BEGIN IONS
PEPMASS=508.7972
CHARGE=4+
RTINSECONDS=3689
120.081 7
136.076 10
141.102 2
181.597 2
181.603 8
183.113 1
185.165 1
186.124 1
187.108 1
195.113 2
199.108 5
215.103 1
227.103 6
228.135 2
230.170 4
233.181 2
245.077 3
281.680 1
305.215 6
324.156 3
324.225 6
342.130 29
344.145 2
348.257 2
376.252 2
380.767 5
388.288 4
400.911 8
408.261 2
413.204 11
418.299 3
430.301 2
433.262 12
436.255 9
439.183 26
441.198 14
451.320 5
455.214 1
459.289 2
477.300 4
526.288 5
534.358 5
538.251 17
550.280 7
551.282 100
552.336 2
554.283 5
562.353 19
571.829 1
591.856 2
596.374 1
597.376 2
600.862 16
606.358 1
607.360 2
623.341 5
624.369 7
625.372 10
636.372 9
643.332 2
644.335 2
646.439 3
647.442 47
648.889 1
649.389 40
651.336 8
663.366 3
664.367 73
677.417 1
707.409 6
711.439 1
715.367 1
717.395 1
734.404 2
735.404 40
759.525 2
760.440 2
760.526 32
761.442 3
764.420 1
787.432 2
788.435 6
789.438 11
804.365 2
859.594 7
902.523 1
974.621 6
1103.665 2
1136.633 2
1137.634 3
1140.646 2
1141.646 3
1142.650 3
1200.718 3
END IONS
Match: [+304.2071]-MDLAPPEDVLLT[-18.0106]K[+304.2071] 90%
Modified residues: a TMTpro tag on the N-terminus, dehydration on T12 and a TMTpro tag on K13
Formula: C80[13C]14H156N16[15N]4O26S
Theoretical neutral mass: 2031.1571 Da
Precursor mass error: +1.3 ppm
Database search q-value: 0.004
Taxon: Mus musculus
Measured neutral mass: 2031.160 Da
Order not fixed by the main ion series: none
Ions assigned:
* 187.108 = int(DV-CO)
* 195.113 = int(PP)
* 199.108 = int(PE-CO)
* 215.103 = int(DV)
* 227.103 = int(PE)
* 245.077 = int(ED)
* 305.215 = cleaved tag
* 324.156 = int(PPE)
* 324.225 = y3^2+
* 342.130 = int(PED)
* 344.145 = int(EDV)
* 380.767 = y4^2+
* 408.261 = a1
* 430.301 = y5^2+
* 436.255 = b1
* 439.183 = int(PPED)
* 441.198 = int(PEDV)
* 451.320 = y1
* 534.358 = y2
* 538.251 = int(PPEDV)
* 551.282 = b2
* 552.336 = y7^2+
* 554.283 = int(PEDVL)
* 591.856 = y8-H2O^2+
* 600.862 = y8^2+
* 636.372 = a3
* 647.442 = y3
* 649.389 = y9^2+
* 651.336 = int(PPEDVL)
* 664.367 = b3
* 707.409 = a4
* 717.395 = b4-H2O
* 735.404 = b4
* 760.526 = y4
* 859.594 = y5
* 974.621 = y6
* 1103.665 = y7
* 1200.718 = y8

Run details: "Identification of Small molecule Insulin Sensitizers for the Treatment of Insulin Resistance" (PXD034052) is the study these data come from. The biological source of the sample is Mus musculus. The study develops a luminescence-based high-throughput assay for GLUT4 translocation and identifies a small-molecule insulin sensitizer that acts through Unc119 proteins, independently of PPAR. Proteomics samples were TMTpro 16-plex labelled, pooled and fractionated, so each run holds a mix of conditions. The sample was digested using trypsin. MS/MS on Orbitrap Eclipse, fragmentation by HCD.